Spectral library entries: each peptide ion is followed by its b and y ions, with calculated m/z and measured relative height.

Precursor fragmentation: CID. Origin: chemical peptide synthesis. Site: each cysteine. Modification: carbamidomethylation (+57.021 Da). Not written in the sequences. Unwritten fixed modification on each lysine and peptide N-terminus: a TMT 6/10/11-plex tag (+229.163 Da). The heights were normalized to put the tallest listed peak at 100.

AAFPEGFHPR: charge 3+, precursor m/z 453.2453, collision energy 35
175.119[4] = y1
205.119[9] = y3^2
272.172[29] = y2
278.653[4] = y4^2
307.164[29] = y5^2
371.685[1] = y6^2
372.244[16] = b2
409.231[24] = y3
420.212[63] = y7^2
493.746[1] = y8^2
519.313[100] = b3
529.264[4] = y9^2
543.782[21] = b8^2
556.299[12] = y4
592.309[1] = b9^2
613.320[49] = y5
742.363[13] = y6
745.408[16] = b5
802.430[10] = b6
839.416[4] = y7
949.498[7] = b7

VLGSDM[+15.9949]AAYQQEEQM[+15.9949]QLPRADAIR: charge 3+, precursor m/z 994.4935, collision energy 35
359.240[50] = y3
701.405[75] = y6
1141.039[75] = y19^2
1270.579[50] = y22^2
1312.120[100] = b21^2
1327.121[75] = y23^2
1404.181[50] = b23^2

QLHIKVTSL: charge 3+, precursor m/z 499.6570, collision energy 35
219.134[11] = y2
304.690[100] = b3^2
320.182[6] = y3
358.229[11] = b1
419.250[6] = y4
445.300[8] = y6^2
471.313[44] = b2
513.829[3] = y7^2
539.860[89] = b5^2
570.371[8] = y8^2
589.395[33] = b6^2
608.372[47] = b3
639.919[11] = b7^2
776.508[36] = y5
889.592[14] = y6

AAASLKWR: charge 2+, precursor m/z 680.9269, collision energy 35
301.207[46] = b1
361.198[18] = y2
372.244[52] = b2
416.274[8] = y4^2
443.282[42] = b3
459.790[7] = y5^2
495.308[6] = y6^2
500.831[49] = b6^2
530.314[40] = b4
530.827[10] = y7^2
593.871[82] = b7^2
643.398[23] = b5
718.456[24] = y3
831.540[20] = y4
918.572[54] = y5
989.609[60] = y6
1000.656[36] = b6
1060.646[82] = y7
1186.735[100] = b7

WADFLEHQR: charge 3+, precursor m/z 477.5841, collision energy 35
175.119[15] = y1
220.622[20] = y3^2
285.143[6] = y4^2
303.178[24] = y2
341.685[16] = y5^2
415.219[82] = y6^2
416.250[48] = b1
440.236[58] = y3
472.733[1] = y7^2
487.287[5] = b2
508.251[2] = y8^2
564.787[17] = b7^2
569.279[82] = y4
602.314[100] = b3
628.817[8] = b8^2
682.363[16] = y5
749.382[68] = b4
829.432[2] = y6
862.466[16] = b5
991.509[13] = b6

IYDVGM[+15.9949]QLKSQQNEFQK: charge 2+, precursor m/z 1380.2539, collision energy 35
504.334[4] = y2
506.318[10] = b2
621.345[70] = b3
651.403[16] = y3
720.413[15] = b4
761.939[6] = b9^2
777.434[12] = b5
780.445[7] = y4
797.951[2] = y9^2
805.455[9] = b10^2
894.488[13] = y5
918.523[4] = y11^2
924.470[2] = b6
933.513[2] = b12^2
990.535[2] = b13^2
992.040[2] = y12^2
1020.551[5] = y13^2
1022.547[13] = y6
1052.528[10] = b7
1055.056[10] = b14^2
1070.085[100] = y14^2
1127.599[13] = y15^2
1150.605[15] = y7
1165.612[21] = b8
1192.620[18] = b16^2
1209.130[45] = y16^2
1237.637[55] = y8
1522.870[35] = b9
1594.895[21] = y9
1609.902[6] = b10
1707.979[22] = y10
1737.961[24] = b11
1836.038[12] = y11
1866.020[16] = b12
1980.062[7] = b13
1983.073[5] = y12

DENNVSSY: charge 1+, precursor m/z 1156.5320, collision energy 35
345.197[16] = b1
474.240[31] = b2
588.283[23] = b3
702.326[100] = b4
801.394[87] = b5
812.342[4] = y7
888.426[40] = b6
975.458[22] = b7